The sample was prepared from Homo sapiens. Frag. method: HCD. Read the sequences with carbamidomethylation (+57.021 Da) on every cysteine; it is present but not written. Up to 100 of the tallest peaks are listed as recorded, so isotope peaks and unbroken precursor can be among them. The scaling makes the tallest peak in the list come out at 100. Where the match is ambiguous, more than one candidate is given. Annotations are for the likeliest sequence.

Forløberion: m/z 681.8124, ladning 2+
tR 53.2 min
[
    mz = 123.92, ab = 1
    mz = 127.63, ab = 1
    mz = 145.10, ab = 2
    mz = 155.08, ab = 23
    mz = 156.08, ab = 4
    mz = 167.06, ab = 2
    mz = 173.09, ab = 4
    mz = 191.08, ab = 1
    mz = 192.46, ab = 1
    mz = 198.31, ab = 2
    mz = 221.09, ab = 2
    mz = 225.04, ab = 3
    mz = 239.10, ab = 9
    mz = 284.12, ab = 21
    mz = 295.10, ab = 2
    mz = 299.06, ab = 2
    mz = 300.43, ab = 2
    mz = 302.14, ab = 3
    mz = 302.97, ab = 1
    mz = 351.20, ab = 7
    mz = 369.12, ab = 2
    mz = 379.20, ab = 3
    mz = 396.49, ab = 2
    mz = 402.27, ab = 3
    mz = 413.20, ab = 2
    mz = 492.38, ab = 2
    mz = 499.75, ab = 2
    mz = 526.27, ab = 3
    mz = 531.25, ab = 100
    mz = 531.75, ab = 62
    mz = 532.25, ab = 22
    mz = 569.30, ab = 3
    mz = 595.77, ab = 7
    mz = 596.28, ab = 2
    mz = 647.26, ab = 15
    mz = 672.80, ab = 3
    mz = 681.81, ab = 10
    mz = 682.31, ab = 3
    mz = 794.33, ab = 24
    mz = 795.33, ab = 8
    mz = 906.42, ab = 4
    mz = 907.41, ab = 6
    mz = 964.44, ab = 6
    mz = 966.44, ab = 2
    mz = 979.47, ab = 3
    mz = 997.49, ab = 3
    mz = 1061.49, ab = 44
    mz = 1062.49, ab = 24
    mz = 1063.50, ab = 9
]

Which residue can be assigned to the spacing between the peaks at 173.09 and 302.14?
With a residue mass of 129.04, glutamate (E) matches the gap of 129.05.

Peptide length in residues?
Residues: 12.

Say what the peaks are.
y1 +H 156.08, y3 +WA 413.20, y5 +SM(ox) 647.26, y6 +F 794.33, y7 +L 907.41, y8 +G 964.44, y9 +P 1061.49, y9²⁺ 531.25, y10²⁺ +E 595.77, b2 +AT 173.09, b3 +E 302.14, b6 +PGL 569.30, y9-CH4SO 997.49, b2-H2O 155.08, b3-H2O 284.12, a2 145.10, prec-H2O²⁺ 672.80, prec²⁺ 681.81, y9²⁺ 13C 531.75, y9²⁺ 13C2 532.25, y10²⁺ 13C 596.28, prec²⁺ 13C 682.31, y6 13C 795.33, y9 13C 1062.49, y9 13C2 1063.50

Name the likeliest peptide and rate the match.
ATEPGLFSM(ox)WAH, secure